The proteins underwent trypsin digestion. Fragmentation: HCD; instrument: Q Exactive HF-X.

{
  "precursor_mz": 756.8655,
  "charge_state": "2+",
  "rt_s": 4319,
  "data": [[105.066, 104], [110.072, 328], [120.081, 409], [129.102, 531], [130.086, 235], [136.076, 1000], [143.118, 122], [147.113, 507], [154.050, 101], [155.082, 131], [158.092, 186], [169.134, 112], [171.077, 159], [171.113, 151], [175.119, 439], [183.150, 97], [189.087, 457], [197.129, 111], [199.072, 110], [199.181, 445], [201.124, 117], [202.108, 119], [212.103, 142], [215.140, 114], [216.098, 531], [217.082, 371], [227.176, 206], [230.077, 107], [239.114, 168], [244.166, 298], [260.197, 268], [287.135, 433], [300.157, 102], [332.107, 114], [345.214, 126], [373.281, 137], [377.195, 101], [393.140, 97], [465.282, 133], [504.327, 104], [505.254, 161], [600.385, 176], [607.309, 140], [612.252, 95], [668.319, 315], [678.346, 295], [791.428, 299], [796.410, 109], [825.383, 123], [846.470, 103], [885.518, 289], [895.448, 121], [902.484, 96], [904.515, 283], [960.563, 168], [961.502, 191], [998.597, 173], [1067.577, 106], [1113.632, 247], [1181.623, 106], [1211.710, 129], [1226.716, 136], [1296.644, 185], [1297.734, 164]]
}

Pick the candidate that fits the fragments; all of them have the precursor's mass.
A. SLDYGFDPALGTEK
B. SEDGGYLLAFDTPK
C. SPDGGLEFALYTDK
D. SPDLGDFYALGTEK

Best fit: B
Matching the b and y ions to the spectrum gives 2 for A, 12 for B, 2 for C and 2 for D.

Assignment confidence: confident
What each peak is: y(1) 147.113 | y(2) 244.166 | y(3) 345.214 | y(5) 607.309 | y(6) 678.346 | y(7) 791.428 | y(8) 904.515 | y(9) 1067.577 | y(11) 1181.623 | y(12) 1296.644 | b(2) 217.082 | b(3) 332.107 | y(1)-H2O 129.102 | y(1)-NH3 130.086 | b(2)-H2O 199.072 | a(2) 189.087 | DGG internal 230.077 | DGGY internal 393.140 | Imm-F 120.081 | Imm-Y 136.076